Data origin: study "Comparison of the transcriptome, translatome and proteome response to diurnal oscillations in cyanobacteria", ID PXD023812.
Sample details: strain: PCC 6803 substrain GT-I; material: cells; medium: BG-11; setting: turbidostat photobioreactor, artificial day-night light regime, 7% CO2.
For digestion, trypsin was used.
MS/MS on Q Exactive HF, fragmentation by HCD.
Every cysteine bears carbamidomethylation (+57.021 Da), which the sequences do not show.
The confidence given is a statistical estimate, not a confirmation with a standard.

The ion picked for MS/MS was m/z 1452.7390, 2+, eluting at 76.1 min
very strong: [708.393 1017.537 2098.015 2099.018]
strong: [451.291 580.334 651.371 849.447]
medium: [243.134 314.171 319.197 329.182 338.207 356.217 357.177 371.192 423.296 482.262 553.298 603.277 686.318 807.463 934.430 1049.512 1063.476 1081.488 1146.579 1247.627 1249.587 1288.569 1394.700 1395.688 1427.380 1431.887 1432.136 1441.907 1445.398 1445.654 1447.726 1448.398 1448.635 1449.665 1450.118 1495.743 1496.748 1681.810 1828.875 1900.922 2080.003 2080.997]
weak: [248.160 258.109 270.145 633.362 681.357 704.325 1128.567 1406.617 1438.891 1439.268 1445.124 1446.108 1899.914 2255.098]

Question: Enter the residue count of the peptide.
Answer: Residue count: 28.

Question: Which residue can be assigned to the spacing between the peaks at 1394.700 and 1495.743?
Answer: The residue matching the gap of 101.043 is threonine (T), residue mass 101.048.

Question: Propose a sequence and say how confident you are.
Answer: [-17.0265]-QLLIEAGVPTAFGETFTEPAPAQAYATK [high]

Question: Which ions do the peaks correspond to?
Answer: 248.160 y2, 319.197 y3, 482.262 y4, 553.298 y5, 681.357 y6, 849.447 y8, 1017.537 y10, 1146.579 y11, 1247.627 y12, 1394.700 y13, 1495.743 y14, 1681.810 y16, 1828.875 y17, 1899.914 y18, 2098.015 y20, 1049.512 y20^2+, 338.207 b3, 451.291 b4, 580.334 b5, 651.371 b6, 708.393 b7, 807.463 b8, 1128.567 y11-18, 2080.003 y20-18, 2080.997 y20-17, 633.362 b6-18, 423.296 a4, 243.134 int. IE, 258.109 int. EAG, 270.145 int. PTA, 314.171 int. IEA, 356.217 int. LIE, 357.177 int. EAGV, 371.192 int. IEAG, 603.277 int. PTAFGE, 1496.748 y14 isotope, 1900.922 y18 isotope, 2099.018 y20 isotope

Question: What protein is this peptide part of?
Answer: Phosphoribosylamine--glycine ligase (purD, P74232), residues 110 to 137.

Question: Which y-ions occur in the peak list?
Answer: y2, y3, y4, y5, y6, y8, y10, y11, y12, y13, y14, y16, y17, y18 and y20.

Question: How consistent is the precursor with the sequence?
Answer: theoretical_mz=1452.7369; error=+1.4 ppm.

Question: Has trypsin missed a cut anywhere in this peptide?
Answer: None present.